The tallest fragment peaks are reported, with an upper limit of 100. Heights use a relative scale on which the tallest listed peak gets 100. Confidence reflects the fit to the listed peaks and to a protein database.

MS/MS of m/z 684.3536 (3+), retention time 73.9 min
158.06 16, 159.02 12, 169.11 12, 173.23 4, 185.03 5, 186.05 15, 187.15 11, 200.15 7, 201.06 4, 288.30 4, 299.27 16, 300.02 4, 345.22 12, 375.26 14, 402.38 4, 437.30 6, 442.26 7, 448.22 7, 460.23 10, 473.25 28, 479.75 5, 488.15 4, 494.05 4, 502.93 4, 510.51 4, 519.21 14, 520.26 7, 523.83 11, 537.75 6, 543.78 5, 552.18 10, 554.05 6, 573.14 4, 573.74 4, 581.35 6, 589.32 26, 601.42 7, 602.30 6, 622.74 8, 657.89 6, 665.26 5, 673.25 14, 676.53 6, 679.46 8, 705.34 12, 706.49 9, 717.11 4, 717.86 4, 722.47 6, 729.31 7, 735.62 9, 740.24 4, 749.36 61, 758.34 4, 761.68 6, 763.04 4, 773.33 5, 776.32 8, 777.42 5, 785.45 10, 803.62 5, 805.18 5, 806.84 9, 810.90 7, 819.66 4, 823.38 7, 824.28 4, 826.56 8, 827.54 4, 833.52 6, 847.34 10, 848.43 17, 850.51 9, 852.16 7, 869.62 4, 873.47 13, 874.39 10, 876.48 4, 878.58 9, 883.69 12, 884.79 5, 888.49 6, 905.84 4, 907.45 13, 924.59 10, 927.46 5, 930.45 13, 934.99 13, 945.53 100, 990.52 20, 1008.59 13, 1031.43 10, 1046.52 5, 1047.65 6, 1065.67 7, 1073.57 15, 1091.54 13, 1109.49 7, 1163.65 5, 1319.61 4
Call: AARAPPAAPAAEEPGNPGGPPR
Match confidence: 99%
Mods: none
Elemental formula: C88H139N29O28
Theoretical neutral mass: 2050.0344 Da
Mass error: +2.2 ppm
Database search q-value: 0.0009
From protein: Isoform 2 of NHS-like protein 3 (NHSL3, Q9P206-2)
Protein positions: 2-23
Species: Homo sapiens
Neutral mass: 2050.039 Da
Order not shown by the fragments: A2-R3, P5-A8, P14-G15, N16-R22
Peak identities:
158.06	y1-NH3
186.05	b4++
299.27	b3
473.25	b11++
537.75	b12++
589.32	y12++
673.25	y14++
679.46	b15++
803.62	b9
848.43	y9
930.45	b21-NH3++ or b21-H2O++
945.53	b11
990.52	y21++

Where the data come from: The sample derives from Homo sapiens. Digestion enzyme: trypsin. Data were collected with HCD fragmentation on Orbitrap Eclipse. Expect fragment mass errors of up to 0.5 m/z.